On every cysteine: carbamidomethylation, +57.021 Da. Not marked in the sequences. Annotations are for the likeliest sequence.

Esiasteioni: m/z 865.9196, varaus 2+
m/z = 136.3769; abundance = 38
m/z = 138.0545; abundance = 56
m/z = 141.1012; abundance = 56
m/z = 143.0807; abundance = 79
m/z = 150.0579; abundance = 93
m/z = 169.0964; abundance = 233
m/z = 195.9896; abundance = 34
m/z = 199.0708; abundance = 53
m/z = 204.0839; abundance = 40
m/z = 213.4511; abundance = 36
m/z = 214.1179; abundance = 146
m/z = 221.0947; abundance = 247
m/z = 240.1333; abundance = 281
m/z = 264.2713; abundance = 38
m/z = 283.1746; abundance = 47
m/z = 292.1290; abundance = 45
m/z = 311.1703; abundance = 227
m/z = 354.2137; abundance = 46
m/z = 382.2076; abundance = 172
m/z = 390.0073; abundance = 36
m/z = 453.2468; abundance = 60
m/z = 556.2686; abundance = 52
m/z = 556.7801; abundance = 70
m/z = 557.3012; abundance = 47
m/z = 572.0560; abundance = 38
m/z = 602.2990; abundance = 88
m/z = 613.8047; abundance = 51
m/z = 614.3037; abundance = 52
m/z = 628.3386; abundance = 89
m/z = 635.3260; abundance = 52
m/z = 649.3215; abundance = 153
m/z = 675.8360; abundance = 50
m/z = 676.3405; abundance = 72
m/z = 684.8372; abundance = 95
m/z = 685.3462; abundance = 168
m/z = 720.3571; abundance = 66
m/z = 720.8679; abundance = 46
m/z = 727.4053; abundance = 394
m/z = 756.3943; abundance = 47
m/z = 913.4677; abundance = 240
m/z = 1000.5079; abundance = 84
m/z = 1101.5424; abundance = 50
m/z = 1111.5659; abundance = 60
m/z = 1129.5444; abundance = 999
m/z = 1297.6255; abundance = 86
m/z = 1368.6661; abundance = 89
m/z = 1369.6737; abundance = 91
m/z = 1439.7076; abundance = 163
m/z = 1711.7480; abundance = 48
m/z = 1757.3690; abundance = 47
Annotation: 150.06 is y1+, 221.09 is y2+, 292.13 is y3+, 557.30 is b5+, 628.34 is b6+, 756.39 is b8+, 1297.63 is b13+, 649.32 is b13++, 1368.67 is b14+, 684.84 is b14++, 1439.71 is b15+, 720.36 is b15++, 453.25 is b4-NH3+, 675.84 is b14-H2O++, 214.12 is internal AAA, 676.34 is b14-H2O++ isotope, 1369.67 is b14+ isotope
Sequence: RALESAAGESEPVAAAAM (fairly confident, 90%)
PTMs: none
Elemental formula: C71H119N21O27S
Calculated monoisotopic mass: 1729.8305 Da
Precursor error: -3.4 ppm
Share of listed intensity explained: 29%
Bonds covered: 8 of 17
Source protein: Paraspeckle component 1 (Pspc1, Q8R326)
Protein positions: 20-37
Organism: Mus musculus
Observed mass: 1729.825 Da
Peptide ends: one end was not made by the enzyme

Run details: The sample originates from Mus musculus. The sample: strain: HEK293T (expression host); material: purified recombinant ADAMTSL2-Myc-6xHis protein. Digestion protease: chymotrypsin. The fragmentation method was HCD, and the measurements were made on Q Exactive.